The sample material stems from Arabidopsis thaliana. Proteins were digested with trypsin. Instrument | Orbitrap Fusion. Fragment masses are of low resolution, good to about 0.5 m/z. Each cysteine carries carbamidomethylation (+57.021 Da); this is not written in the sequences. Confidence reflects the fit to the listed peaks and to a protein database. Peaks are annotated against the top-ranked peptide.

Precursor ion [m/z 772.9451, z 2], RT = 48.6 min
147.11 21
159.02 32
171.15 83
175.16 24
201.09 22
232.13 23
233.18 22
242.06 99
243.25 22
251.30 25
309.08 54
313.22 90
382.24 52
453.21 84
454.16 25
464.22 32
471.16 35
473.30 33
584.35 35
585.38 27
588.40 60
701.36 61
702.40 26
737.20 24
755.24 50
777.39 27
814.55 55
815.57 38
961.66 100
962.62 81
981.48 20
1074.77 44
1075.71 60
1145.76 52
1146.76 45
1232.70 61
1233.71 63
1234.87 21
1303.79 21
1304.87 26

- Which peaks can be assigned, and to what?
  b2+ at 171.15, y1+ at 175.16, y2+ at 232.13, b3+ at 242.06, b4+ at 313.22, b5-H2O+ at 382.24, b6-H2O+ at 453.21, b6-H2O+ iso1 at 454.16, b6+ at 471.16, y4+ at 473.30, b7+ at 584.35, y5+ at 588.40, y6+ at 701.36, y6+ iso1 at 702.40, y7+ at 814.55, y8+ at 961.66, y9+ at 1074.77, y10+ at 1145.76, y10+ iso1 at 1146.76, y11+ at 1232.70, y12+ at 1303.79

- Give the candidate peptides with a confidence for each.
  [+42.0106]-AGAASALFLLDIKGR
Confidence: 0.99

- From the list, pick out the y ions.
  y1, y2, y4, y5, y6, y7, y8, y9, y10, y11 and y12.

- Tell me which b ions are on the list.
  b2, b3, b4, b6 and b7.

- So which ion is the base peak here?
  m/z 961.66 corresponds to y8+, i.e. the last 8 residues (FLLDIKGR), charge 1+.

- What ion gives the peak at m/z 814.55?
  m/z 814.55 is due to y7+, that is, the last 7 residues (LLDIKGR), charge 1+.